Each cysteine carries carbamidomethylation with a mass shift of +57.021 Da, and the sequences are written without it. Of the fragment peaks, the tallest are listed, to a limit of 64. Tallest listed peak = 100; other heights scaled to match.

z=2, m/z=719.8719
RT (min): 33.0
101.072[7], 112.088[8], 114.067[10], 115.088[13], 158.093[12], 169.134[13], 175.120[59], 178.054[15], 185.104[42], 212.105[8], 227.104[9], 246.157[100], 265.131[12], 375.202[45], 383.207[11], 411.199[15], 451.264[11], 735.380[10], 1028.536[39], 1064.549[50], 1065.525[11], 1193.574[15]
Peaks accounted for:
mz,ion
246.157,y(2)
175.120,y(1)
1064.549,b(9)
375.202,y(3)
185.104,b(1)
1028.536,y(9)
1193.574,b(10)
411.199,b(3)
158.093,y(1)-NH3
265.131,b(2)-NH3
383.207,a(3)
735.380,b(6)
227.104,internal-PE
112.088,immonium R-NH3
101.072,immonium Q
Ranking:
1. [+27.9949]-RPEPVQTLDEAR, 85%
2. none of these, 15%
PTMs: formylation on the N-terminus; Molecular formula: C60H99N19O22; Theoretical neutral mass: 1437.7212 Da; Precursor mass error: +5.6 ppm; Explained intensity: 84%; Bonds covered: 6 of 11; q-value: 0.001; Measured neutral mass: 1437.729 Da

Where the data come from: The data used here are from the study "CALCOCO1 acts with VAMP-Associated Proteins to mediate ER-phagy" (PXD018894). Species sampled: Homo sapiens. Experimental condition: strain: Flp-In T-REx HEK293; material: cell lysate; genotype: stable expression of EGFP-CALCOCO1; treatment: bait: EGFP-CALCOCO1; extract: GFP immunoprecipitate. Proteolytic enzyme: trypsin. Mass spectrometer Q Exactive, fragmentation HCD.